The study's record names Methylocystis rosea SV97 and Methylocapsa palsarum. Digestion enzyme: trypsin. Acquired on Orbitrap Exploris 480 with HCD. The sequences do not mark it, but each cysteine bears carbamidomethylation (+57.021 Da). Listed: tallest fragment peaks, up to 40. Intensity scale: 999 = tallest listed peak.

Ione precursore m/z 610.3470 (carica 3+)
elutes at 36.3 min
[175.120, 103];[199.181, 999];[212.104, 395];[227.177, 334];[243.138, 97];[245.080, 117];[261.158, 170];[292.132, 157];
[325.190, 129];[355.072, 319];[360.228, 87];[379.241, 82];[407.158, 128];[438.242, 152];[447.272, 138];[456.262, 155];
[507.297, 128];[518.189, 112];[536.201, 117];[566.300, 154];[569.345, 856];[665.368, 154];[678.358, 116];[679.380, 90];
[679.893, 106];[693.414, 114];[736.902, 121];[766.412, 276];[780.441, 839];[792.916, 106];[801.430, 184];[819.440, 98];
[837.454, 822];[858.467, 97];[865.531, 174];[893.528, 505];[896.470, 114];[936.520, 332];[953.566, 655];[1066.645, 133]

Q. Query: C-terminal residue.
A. Lysine (K)

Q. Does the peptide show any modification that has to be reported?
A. No, there is none to report.

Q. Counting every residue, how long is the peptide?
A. A total of 17 residues.

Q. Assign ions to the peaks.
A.
y4 438.242
y5 +Q 566.300
y6 +V 665.368
y7 +T 766.412
y8 +A 837.454
y9 +V 936.520
b4 456.262
b5 +I 569.345
b7 +PN 780.441
b8 +L 893.528
b8(2+) 447.272
y8-H2O 819.440
b6-NH3(2+) 325.190
a8 865.531
int. LI-CO 199.181
int. PN 212.104
int. LI 227.177
int. GYA 292.132

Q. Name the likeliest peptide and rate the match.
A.
1. RADLIPNLVATVQGYAK, 0.90

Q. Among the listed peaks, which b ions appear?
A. b4, b5, b7 and b8.

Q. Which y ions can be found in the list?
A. y4, y5, y6, y7, y8 and y9.

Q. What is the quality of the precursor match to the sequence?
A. theoretical_mz=610.3475; error=-0.8 ppm.

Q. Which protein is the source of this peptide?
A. LemA protein (SAMN05444581_101486, A0A1I3WB89, Methylocapsa palsarum), residues 62 to 78.